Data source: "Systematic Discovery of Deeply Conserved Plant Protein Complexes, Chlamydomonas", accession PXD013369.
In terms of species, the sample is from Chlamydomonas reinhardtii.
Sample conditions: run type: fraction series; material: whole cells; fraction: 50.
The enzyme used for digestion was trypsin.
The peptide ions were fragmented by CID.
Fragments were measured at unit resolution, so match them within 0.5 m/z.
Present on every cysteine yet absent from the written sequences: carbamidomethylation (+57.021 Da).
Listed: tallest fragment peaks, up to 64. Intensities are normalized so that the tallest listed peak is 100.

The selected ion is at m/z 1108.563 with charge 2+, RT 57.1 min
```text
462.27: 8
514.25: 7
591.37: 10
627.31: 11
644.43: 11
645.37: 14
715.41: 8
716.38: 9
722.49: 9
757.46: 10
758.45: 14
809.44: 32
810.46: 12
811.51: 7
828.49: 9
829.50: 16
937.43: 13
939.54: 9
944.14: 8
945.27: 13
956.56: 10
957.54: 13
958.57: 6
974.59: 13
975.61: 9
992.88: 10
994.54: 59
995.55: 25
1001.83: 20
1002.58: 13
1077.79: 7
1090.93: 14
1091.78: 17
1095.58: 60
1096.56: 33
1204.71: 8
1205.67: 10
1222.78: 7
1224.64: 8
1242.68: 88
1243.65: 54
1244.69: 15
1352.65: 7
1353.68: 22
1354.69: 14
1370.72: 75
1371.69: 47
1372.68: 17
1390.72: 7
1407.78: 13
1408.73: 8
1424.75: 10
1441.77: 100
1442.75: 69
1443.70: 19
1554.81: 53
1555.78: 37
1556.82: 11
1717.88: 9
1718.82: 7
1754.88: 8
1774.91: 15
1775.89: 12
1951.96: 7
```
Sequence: LTLNGYLAQFTGQSMETITK - secure
Mods: none | Calculated mass: 2215.1195 Da | Share of listed intensity explained: 86% | Bonds covered: 15 of 19 | From protein: ATP-dependent Clp protease proteolytic subunit (CHLRE_12g486100v5, A8IL21) | Protein's organism: Chlamydomonas reinhardtii | Neutral mass: 2215.111 Da
Annotated peaks:
1441.77  y13
1242.68  y11
1370.72  y12
1442.75  y13 M+1
1095.58  y10
994.54  y9
1243.65  y11 M+1
1554.81  y14
1371.69  y12 M+1
1555.78  y14 M+1
1096.56  y10 M+1
809.44  y7
995.55  y9 M+1
1353.68  y12-NH3
1001.83  y18²⁺
829.50  b8-NH3
1774.91  y16
645.37  b6-NH3
1354.69  y12-NH3 M+1
758.45  b7-NH3
937.43  y8
957.54  b9-NH3
974.59  b9
945.27  y17²⁺
1407.78  b13
810.46  y7 M+1
1775.89  y16 M+1
644.43  b6-H2O
1424.75  y13-NH3
956.56  b9-H2O
757.46  b7-H2O
591.37  y5
1205.67  b11-NH3
828.49  b8-H2O
975.61  b9 M+1
1717.88  y15
722.49  y6
1408.73  b13 M+1
462.27  y4
1204.71  b11-H2O
1224.64  y11-H2O
1754.88  b16
1222.78  b11
1951.96  b18-NH3
1352.65  y12-H2O
1718.82  y15 M+1
1390.72  b13-NH3
958.57  b9-NH3 M+1